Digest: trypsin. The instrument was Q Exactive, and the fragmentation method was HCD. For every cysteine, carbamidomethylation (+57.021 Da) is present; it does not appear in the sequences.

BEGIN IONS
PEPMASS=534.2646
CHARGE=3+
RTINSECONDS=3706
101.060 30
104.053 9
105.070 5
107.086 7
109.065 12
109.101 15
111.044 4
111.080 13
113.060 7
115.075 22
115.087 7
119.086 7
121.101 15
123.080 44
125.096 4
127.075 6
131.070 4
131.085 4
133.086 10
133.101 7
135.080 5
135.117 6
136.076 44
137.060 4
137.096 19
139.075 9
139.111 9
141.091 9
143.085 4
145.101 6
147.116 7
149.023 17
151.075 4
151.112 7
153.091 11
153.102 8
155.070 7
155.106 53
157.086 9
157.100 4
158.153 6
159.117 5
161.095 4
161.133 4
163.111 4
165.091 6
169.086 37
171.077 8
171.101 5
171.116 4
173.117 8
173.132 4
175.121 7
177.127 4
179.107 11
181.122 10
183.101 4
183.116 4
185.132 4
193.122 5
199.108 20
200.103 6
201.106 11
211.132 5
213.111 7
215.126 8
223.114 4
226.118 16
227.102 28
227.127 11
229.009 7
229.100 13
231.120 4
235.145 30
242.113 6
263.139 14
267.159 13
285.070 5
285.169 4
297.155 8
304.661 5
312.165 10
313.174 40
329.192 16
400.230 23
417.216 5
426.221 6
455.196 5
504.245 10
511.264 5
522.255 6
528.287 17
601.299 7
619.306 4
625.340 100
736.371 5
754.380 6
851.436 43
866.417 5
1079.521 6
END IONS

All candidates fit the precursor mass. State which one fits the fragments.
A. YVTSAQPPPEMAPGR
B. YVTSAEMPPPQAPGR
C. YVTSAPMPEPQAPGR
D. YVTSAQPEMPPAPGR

The answer is C, YVTSAPMPEPQAPGR.

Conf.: 99%
Fragment ions: {"104.053": "imm M", "136.076": "imm Y", "175.121": "y1", "226.118": "int(APG)", "235.145": "a2", "263.139": "b2", "297.155": "int(PQA)", "304.661": "y6-NH3(2+)", "312.165": "y3-NH3", "313.174": "y6(2+)", "329.192": "y3", "400.230": "y4", "417.216": "y8-H2O(2+)", "426.221": "y8(2+)", "455.196": "int(PMPE)", "504.245": "b5-H2O", "511.264": "y5-NH3", "522.255": "b5", "528.287": "y5", "601.299": "b6-H2O", "619.306": "b6", "625.340": "y6", "736.371": "y7-H2O", "754.380": "y7", "851.436": "y8", "1079.521": "y10"}